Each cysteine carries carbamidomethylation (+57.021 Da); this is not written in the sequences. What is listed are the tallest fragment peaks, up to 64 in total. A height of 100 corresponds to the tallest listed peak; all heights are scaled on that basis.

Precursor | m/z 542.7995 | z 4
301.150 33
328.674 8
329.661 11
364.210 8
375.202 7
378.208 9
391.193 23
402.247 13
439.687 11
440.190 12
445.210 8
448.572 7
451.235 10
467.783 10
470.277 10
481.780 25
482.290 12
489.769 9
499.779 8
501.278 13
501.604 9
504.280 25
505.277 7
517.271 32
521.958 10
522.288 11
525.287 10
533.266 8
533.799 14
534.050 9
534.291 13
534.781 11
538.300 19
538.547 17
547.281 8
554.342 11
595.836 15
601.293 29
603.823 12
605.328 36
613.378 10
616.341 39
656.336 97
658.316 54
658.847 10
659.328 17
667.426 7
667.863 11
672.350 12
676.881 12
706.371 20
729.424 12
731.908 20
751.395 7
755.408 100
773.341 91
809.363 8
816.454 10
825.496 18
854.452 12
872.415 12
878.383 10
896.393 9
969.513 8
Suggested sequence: IRNIGISAHIDSGKTTLSER
Match confidence: confident, 99%
Close rivals: none in contention
Molecular formula: C91H158N30O31 | Calculated mass: 2167.1709 Da | Precursor mass error: -0.9 ppm | Explained intensity: 30% | Organism: Myxococcus xanthus | Observed mass: 2167.169 Da
Peak assignments:
301.150 33 ?
328.674 8 ?
329.661 11 ?
364.210 8 ?
375.202 7 ?
378.208 9 ?
391.193 23 y3
402.247 13 ?
439.687 11 ?
440.190 12 ?
445.210 8 ?
448.572 7 y12+++
451.235 10 ?
467.783 10 ?
470.277 10 ?
481.780 25 b9++
482.290 12 ?
489.769 9 y9++
499.779 8 ?
501.278 13 ?
501.604 9 ?
504.280 25 y4
505.277 7 ?
517.271 32 ?
521.958 10 b15+++
522.288 11 b15+++ isotope
525.287 10 ?
533.266 8 ?
533.799 14 ?
534.050 9 ?
534.291 13 ?
534.781 11 ?
538.300 19 precursor-H2O++++
538.547 17 precursor-NH3++++
547.281 8 y10++
554.342 11 b5
595.836 15 b11++
601.293 29 ?
603.823 12 y11++
605.328 36 y5
613.378 10 ?
616.341 39 ?
656.336 97 ?
658.316 54 ?
658.847 10 b13-H2O++
659.328 17 ?
667.426 7 b6
667.863 11 b13++
672.350 12 y12++
676.881 12 ?
706.371 20 y6
729.424 12 ?
731.908 20 b14++
751.395 7 y14++
755.408 100 ?
773.341 91 ?
809.363 8 ?
816.454 10 y7-H2O
825.496 18 b8
854.452 12 ?
872.415 12 ?
878.383 10 ?
896.393 9 ?
969.513 8 ?
Another precursor seems to contribute: VRDVADVVDGPEEAR, 3+, precursor 542.94. Ions: 375.202: y3, 601.293: y5, 656.336: b6, 658.316: y6, 755.408: b7, 773.341: y7, 872.415: y8

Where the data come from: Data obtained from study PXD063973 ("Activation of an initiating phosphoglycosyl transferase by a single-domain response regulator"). Biological source: Myxococcus xanthus DK 1622. Conditions of this sample: strain: DK1622 background; material: cells. The protein sample was treated with trypsin for digestion. Fragmentation was carried out by HCD, with Orbitrap Exploris 480 as the instrument.